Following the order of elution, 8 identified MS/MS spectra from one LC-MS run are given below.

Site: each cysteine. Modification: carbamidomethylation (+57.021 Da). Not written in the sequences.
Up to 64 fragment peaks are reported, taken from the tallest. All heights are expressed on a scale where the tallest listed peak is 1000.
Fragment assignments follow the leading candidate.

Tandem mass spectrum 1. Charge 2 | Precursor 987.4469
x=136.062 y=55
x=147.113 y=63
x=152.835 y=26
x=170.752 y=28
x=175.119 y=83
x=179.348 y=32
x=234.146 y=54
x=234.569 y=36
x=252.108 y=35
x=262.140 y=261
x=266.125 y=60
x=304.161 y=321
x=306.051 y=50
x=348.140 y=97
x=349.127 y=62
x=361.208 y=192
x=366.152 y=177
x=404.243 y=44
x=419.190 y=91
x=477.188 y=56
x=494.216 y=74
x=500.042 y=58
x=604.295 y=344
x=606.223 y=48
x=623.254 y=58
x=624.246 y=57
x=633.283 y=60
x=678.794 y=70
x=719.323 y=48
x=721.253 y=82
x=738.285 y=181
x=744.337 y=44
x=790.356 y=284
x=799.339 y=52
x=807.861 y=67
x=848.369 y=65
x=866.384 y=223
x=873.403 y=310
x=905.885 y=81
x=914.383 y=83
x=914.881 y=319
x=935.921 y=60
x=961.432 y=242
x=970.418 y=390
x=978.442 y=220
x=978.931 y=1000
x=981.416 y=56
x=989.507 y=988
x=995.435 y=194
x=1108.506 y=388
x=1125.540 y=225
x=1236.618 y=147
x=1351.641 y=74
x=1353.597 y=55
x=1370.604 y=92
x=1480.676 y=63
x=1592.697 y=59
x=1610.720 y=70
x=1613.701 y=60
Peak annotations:
y1	147.113
internal NH	252.108
y2	262.140
internal HQ	266.125
b3-18	348.140
b3-17	349.127
y3	361.208
b3	366.152
b4-17	477.188
b4	494.216
y5	604.295
b5-17	606.223
b5	623.254
y6	719.323
b6-17	721.253
b6	738.285
b7-18	848.369
b7	866.384
y14^2+	873.403
b15-17^2+	905.885
b15^2+	914.383
parent-18^2+	978.442
parent-17^2+	978.931
y8	995.435
b9	1108.506
y10	1236.618
y11	1351.641
b11	1370.604
y12	1480.676
b13	1613.701
ID: NNHQEDKIEFDNEVDK
Confidence in the match: near certain
Mass error: +1.5 ppm; Intensity explained: 55%

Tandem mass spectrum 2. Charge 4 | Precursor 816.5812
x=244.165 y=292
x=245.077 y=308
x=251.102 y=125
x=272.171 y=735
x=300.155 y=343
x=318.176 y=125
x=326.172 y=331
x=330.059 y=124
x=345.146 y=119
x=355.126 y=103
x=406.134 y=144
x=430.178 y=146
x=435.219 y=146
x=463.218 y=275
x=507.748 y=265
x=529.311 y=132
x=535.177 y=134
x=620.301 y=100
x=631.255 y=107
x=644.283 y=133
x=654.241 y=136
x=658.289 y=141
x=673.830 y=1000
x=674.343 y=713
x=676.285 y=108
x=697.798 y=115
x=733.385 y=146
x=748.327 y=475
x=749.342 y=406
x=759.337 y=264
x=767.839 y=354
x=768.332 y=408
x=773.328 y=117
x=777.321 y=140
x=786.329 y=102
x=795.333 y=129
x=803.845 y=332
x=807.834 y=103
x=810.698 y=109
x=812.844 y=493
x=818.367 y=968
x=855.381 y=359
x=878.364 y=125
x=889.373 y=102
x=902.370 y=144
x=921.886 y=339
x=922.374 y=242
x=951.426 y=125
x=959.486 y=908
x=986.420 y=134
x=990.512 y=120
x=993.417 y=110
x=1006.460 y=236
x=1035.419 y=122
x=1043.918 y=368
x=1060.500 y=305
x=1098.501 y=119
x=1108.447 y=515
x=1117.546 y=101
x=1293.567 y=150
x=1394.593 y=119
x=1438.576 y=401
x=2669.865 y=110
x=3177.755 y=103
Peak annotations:
y3	318.176
b5-18	430.178
y6	620.301
b7-18	658.289
b7	676.285
y13^2+	697.798
y14^2+	748.327
y7	749.342
b8-18	773.328
y15-18^2+	803.845
y15^2+	812.844
y16^2+	878.364
b9-18	902.370
y17^2+	921.886
y18^2+	986.420
y9	993.417
y19-17^2+	1035.419
y19^2+	1043.918
y10	1108.447
y12	1293.567
y13	1394.593
ID: GGTMTDLDEQEDESMETTGKDEDENSTGNK
Confidence in the match: very likely
Mass error: +2.2 ppm; Intensity explained: 29%

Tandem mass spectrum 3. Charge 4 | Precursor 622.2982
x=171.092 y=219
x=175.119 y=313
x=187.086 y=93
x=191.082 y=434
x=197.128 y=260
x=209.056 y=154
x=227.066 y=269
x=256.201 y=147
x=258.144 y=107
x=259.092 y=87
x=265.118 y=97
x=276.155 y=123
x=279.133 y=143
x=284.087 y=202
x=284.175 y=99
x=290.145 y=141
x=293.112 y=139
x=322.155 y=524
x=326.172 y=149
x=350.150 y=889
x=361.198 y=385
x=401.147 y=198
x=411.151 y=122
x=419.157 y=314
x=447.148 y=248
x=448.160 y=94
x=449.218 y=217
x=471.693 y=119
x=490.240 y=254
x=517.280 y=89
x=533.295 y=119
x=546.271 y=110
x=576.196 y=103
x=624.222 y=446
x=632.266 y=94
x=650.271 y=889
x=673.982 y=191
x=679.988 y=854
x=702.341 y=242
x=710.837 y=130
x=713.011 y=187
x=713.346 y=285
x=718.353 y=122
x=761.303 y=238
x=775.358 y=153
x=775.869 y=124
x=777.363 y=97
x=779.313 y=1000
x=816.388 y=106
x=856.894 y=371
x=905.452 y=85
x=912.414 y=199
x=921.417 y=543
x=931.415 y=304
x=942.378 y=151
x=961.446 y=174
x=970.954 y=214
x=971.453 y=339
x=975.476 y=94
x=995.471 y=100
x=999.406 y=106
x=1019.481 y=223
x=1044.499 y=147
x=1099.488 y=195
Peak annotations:
y2-18	258.144
y2	276.155
a2	322.155
internal PVE	326.172
b2	350.150
b3	449.218
y8^2+	517.280
y4	533.295
b4	546.271
y16^3+	679.988
y11^2+	710.837
y17^3+	713.011
y17^3+ 13C	713.346
y12^2+	775.358
y6	777.363
y13^2+	856.894
y7	905.452
y14-18^2+	912.414
y14^2+	921.417
y15^2+	970.954
y15^2+ 13C	971.453
y16^2+	1019.481
ID: YWVPVEYEEEEKKEDKEEK
Confidence in the match: near certain
Mass error: +4.0 ppm; Intensity explained: 39%
Likely interfering peptide: ENGYECEWR, 2+, precursor 621.75. Ions: y1 175.119, y2 361.198, y3 490.240, y4 650.271, y5 779.313, y6 942.378

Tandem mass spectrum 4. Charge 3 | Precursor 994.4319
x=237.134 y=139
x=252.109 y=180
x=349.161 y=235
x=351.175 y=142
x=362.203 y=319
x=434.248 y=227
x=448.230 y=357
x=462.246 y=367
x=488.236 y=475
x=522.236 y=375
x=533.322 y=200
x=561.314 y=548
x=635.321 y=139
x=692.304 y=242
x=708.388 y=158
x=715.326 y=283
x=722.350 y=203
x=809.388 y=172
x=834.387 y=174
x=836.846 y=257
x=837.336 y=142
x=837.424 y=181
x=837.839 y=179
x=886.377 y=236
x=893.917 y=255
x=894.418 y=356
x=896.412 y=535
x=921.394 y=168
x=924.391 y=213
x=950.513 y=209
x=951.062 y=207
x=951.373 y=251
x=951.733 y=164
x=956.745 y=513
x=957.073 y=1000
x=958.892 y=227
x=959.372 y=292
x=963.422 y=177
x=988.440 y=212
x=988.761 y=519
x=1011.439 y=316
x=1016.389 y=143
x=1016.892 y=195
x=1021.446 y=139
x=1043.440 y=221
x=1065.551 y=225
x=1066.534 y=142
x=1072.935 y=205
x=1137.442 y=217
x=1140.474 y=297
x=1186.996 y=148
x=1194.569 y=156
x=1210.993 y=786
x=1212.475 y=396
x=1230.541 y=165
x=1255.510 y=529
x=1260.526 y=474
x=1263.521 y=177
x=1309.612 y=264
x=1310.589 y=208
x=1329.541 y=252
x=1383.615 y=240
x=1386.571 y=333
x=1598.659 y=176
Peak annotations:
internal HV	237.134
internal NH	252.109
internal PNH	349.161
internal NHV	351.175
y3	362.203
a4	434.248
internal PNHV	448.230
b4	462.246
y4	522.236
a5	533.322
b5	561.314
y5	635.321
y12^2+	692.304
b6	708.388
y6	722.350
y7	809.388
y14^2+	836.846
b7	837.424
y22^3+	886.377
y8	896.412
b15^2+	921.394
y23^3+	924.391
b8	950.513
y16^2+	958.892
parent-18^3+	988.440
parent-17^3+	988.761
y9	1011.439
y17^2+	1016.389
y17^2+ 13C	1016.892
b17^2+	1043.440
b9	1065.551
y18^2+	1072.935
y19^2+	1137.442
y10	1140.474
b10	1194.569
y20^2+	1210.993
b21^2+	1230.541
y11	1255.510
y21^2+	1260.526
b11	1309.612
y12	1383.615
b13	1598.659
ID: IPNHVFEIDEDCEKDEDSSSLCSQK
Confidence in the match: near certain
Mass error: +1.2 ppm; Intensity explained: 64%
Likely interfering peptide: KDDENIPMETEETHLEETTESQQNGEEGTSTPEDK, 4+, precursor 995.18. Ions: y4 488.236, b6 715.326, y8 834.387, y9 963.422

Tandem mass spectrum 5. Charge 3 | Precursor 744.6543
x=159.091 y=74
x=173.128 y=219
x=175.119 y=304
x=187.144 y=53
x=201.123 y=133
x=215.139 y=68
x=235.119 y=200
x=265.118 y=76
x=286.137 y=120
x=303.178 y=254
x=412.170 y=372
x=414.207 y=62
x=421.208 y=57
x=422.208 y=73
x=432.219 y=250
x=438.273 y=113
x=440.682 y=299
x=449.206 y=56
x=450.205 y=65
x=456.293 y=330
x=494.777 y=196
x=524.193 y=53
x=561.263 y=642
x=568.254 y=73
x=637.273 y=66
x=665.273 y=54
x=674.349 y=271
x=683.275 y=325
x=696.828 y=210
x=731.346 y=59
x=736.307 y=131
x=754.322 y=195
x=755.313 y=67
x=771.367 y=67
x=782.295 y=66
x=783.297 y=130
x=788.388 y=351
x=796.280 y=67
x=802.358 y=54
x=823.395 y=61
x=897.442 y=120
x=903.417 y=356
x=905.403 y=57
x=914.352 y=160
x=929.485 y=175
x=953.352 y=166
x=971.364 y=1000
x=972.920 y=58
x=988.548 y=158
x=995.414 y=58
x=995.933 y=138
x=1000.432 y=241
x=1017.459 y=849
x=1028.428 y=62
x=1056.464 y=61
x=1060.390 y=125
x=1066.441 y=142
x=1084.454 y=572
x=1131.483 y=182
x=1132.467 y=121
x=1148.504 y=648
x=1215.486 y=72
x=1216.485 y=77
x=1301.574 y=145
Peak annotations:
y1	175.119
b2	235.119
y2	303.178
y3-18	414.207
y3	432.219
y4	561.263
b5	568.254
b12^2+	665.273
y5	674.349
b6	683.275
b7-18	736.307
b7	754.322
y6-17	771.367
y6	788.388
y7	903.417
b8	914.352
b9-18	953.352
b9	971.364
y8-17	1000.432
y8	1017.459
a10	1056.464
b10-18	1066.441
b10	1084.454
y9-17	1131.483
y9	1148.504
b11	1215.486
b11 13C	1216.485
y11-17	1301.574
ID: HPDFADACGLMNN(deam)NIEEQR
Confidence in the match: near certain
Mass error: +1.7 ppm; Intensity explained: 65%

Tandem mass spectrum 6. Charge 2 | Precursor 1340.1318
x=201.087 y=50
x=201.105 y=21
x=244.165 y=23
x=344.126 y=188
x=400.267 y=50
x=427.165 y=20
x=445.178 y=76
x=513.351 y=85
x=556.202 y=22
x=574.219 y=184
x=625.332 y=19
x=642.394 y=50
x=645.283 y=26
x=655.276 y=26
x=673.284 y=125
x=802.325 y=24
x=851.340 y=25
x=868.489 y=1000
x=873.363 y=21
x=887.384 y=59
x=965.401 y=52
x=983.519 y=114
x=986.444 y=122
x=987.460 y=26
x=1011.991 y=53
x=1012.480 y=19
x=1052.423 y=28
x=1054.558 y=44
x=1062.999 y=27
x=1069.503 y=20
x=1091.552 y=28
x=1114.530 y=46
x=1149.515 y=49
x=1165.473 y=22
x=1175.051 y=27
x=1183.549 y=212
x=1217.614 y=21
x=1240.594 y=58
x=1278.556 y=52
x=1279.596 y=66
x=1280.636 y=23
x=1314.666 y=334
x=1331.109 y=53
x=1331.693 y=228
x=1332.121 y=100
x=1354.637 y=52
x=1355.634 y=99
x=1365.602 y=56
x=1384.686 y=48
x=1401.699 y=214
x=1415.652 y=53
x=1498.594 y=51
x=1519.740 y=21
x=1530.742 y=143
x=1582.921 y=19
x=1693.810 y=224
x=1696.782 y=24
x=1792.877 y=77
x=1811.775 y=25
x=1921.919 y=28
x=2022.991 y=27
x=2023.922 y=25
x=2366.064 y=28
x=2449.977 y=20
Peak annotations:
b2	201.087
y2	244.165
internal PMD	344.126
y3	400.267
internal PMDT	445.178
y4	513.351
internal PMDTE	574.219
internal PEEIR	625.332
y5	642.394
internal PMDTEV	673.284
y7	868.489
b8	887.384
y8	983.519
b9	986.444
y17^2+	1011.991
y9	1054.558
y18^2+	1069.503
b10	1149.515
y20-17^2+	1175.051
y20^2+	1183.549
y10	1217.614
b11	1278.556
y11	1314.666
parent-18^2+	1331.109
b12	1365.602
y12-17	1384.686
y12	1401.699
y13	1530.742
y14	1693.810
y15	1792.877
b16	1811.775
y16	1921.919
y17	2022.991
y20	2366.064
ID: EALPMDTEVYESPYADPEEIRPK
Confidence in the match: near certain
Mass error: +2.6 ppm; Intensity explained: 75%

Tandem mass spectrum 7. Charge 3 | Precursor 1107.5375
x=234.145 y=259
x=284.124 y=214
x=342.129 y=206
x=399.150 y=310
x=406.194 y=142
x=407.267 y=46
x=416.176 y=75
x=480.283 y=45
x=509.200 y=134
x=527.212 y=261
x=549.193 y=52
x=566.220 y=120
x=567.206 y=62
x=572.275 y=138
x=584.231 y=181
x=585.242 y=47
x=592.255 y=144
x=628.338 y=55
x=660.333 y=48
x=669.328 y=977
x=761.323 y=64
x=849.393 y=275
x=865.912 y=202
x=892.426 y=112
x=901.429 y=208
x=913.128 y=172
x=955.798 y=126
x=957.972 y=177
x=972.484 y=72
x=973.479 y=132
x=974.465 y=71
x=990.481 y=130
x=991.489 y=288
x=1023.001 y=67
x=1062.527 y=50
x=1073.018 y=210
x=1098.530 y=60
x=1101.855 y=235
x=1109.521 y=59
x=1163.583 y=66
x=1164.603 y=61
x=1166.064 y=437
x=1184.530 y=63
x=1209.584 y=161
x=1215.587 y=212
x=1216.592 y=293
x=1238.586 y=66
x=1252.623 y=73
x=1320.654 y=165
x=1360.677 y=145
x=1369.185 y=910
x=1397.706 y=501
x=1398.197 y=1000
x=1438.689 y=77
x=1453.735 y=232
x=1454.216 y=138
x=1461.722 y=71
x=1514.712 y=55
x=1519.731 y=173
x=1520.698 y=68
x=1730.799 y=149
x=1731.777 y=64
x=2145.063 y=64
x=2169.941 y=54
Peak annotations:
y2	234.145
b3	284.124
internal PED	342.129
b4	399.150
y4	406.194
internal PPLV	407.267
b5-18	509.200
b5	527.212
b6-18	566.220
b6-17	567.206
b6	584.231
y6	592.255
y9	849.393
y17^2+	865.912
y18-18^2+	892.426
y18^2+	901.429
y19^2+	957.972
b10-18	972.484
b10	990.481
y21^2+	1073.018
parent-17^3+	1101.855
y22^2+	1166.064
y23^2+	1215.587
y25^2+	1320.654
y26-17^2+	1360.677
y26^2+	1369.185
y27^2+	1397.706
y27^2+ 13C	1398.197
y28^2+	1461.722
b14	1519.731
y15	1520.698
y17	1730.799
ID: GPEDQGPPLVWTEIAPIRPESSDSGLGEGDSK
Confidence in the match: near certain
Mass error: +1.9 ppm; Intensity explained: 65%

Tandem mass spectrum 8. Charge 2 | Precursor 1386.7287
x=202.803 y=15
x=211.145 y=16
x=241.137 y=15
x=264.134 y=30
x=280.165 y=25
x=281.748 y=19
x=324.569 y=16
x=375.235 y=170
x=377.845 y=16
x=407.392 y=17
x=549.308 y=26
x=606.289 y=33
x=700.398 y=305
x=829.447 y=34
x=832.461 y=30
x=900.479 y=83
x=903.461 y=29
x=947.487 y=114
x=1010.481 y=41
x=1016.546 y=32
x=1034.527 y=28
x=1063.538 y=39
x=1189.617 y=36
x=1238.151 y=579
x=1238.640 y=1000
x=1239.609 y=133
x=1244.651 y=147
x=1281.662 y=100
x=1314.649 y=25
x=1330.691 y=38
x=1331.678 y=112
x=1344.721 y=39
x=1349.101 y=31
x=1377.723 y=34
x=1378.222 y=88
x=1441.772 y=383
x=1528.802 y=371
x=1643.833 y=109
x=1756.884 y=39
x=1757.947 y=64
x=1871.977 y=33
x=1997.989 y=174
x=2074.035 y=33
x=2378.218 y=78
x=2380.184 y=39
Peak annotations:
b2	211.145
b3-18	280.165
y3	375.235
b6	549.308
internal PPGPQE	606.289
y6	700.398
y7	829.447
y8	900.479
b9	903.461
b10	1016.546
y9	1063.538
y22^2+	1189.617
y23^2+	1238.151
b12	1244.651
y24^2+	1281.662
b13-17	1314.649
b13	1331.678
y12	1344.721
parent-18^2+	1377.723
parent-17^2+	1378.222
y13	1441.772
y14	1528.802
y15	1643.833
y22	2378.218
b23-18	2380.184
ID: LPSPPGPQELLDSPPALYAEPLDSLR
Confidence in the match: near certain
Mass error: +1.7 ppm; Intensity explained: 61%

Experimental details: The origin of the sample is Homo sapiens. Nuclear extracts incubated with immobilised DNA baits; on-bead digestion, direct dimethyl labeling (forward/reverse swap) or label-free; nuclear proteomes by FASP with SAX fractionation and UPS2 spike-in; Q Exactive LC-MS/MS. Conditions of this sample: material: peripheral blood mononuclear cell nuclear extract; treatment: none (nuclear proteome); extract: nuclear extract, FASP digest; method: label-free, SAX fractionation; fraction: SAX pH 3. Protease: trypsin. Peptides were fragmented with HCD.